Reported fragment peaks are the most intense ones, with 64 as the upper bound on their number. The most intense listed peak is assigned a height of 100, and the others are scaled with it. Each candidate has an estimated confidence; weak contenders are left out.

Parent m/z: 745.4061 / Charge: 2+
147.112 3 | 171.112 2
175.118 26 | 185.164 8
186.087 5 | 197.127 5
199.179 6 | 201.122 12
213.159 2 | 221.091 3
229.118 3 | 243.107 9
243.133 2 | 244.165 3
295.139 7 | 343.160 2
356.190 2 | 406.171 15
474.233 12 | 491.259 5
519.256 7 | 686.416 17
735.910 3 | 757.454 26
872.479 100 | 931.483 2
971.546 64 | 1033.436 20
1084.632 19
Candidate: YGGQLVN(+0.98)AGEIIVR (prob. 0.50) / YGGQLVN(+0.98)AGEILVR (prob. 0.50)
I/L variants: identical fragment masses.
Explained peaks, assuming the first: y1 (175.118), int LV-CO (185.164), int GQ (186.087), int LV (213.159), b2 (221.091), int GGQ (243.107), int EI (243.133), int VN(+0.98)AG (343.160), int GGQL (356.190), b4 (406.171), a5 (491.259), b5 (519.256), y6 (686.416), y7 (757.454), y8 (872.479), y9 (971.546), y10 (1084.632)

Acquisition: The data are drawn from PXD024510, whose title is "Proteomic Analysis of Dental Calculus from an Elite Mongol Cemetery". Experimental condition: organism: Homo sapiens; material: dental calculus (archaeological); extract: SP3 protein extraction, trypsin digest. Digestion enzyme: trypsin. Mass spectrometer: Q Exactive.